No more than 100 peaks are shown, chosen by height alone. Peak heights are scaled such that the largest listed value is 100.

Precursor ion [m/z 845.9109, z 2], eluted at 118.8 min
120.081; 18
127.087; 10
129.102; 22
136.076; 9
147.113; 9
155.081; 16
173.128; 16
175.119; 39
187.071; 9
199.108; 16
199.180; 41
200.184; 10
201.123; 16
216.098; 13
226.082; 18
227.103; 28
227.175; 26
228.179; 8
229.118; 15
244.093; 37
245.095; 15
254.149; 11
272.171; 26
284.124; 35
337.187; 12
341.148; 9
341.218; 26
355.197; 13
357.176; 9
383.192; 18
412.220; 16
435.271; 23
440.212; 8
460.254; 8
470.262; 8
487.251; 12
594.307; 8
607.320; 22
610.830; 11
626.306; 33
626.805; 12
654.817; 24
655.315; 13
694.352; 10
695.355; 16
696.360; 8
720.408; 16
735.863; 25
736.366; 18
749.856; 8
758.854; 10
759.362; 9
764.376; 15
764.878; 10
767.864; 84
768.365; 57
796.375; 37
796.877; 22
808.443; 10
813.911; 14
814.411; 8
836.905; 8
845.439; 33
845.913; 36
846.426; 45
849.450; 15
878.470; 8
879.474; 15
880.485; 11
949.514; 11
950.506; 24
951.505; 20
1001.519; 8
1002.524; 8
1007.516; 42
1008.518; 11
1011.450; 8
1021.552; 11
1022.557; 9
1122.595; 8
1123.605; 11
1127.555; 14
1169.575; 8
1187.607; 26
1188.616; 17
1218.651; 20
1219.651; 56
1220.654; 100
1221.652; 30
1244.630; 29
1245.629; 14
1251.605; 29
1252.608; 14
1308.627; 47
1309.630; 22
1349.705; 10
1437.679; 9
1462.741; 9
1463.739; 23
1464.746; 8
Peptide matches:
1) VGPEGPM[Oxidation]GTELGDFLR	very high
Formula: C73H115N19O25S
Precursor mass error: +2.4 ppm
Share of listed intensity explained: 49%
Cleavages seen: 11 of 15
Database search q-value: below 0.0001
Precursor neutral mass: 1689.807 Da
Order taken from the database: P6-M7, G8-T9, G12-D13, F14-L15
Ion assignments:
y1: 175.119
y3: 435.271
y5: 607.320
y6: 720.408
y7: 849.450
y9: 1007.516
y11: 1251.605
y11^2: 626.306
y12: 1308.627
y12^2: 654.817
y13: 1437.679
y14^2: 767.864
y15^2: 796.375
b3: 254.149
b4: 383.192
b5: 440.212
y11-CH4SO: 1187.607
y11-CH4SO^2: 594.307
y12-CH4SO: 1244.630
y14-CH4SO^2: 735.863
y14-H2O^2: 758.854
y15-CH4SO^2: 764.376
a2: 129.102
a4: 355.197
a5: 412.220
precursor-CH4SO^2: 813.911
precursor-H2O^2: 836.905
precursor^2: 845.913
int. GPE: 284.124
int. GPEG: 341.148
immonium F: 120.081
y11^2 isotope: 626.805
y12^2 isotope: 655.315
y14-CH4SO^2 isotope: 736.366
y15-CH4SO^2 isotope: 764.878
y14^2 isotope: 768.365
y15^2 isotope: 796.877
precursor-CH4SO^2 isotope: 814.411
y9 isotope: 1008.518
y11-CH4SO isotope: 1188.616
y12-CH4SO isotope: 1245.629
y11 isotope: 1252.608
y12 isotope: 1309.630
Apparently also in the isolation window: IINEPTAAAIAYGLDR (2+), giving b2 227.175, b3 341.218, y4 460.254, b4 470.262, y6 694.352, y8 878.470, y9 949.514, y12 1218.651

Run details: Species in the dataset: Homo sapiens and Mus musculus. The peptides come from proteins digested with trypsin. Measurements were performed with Q Exactive as the instrument.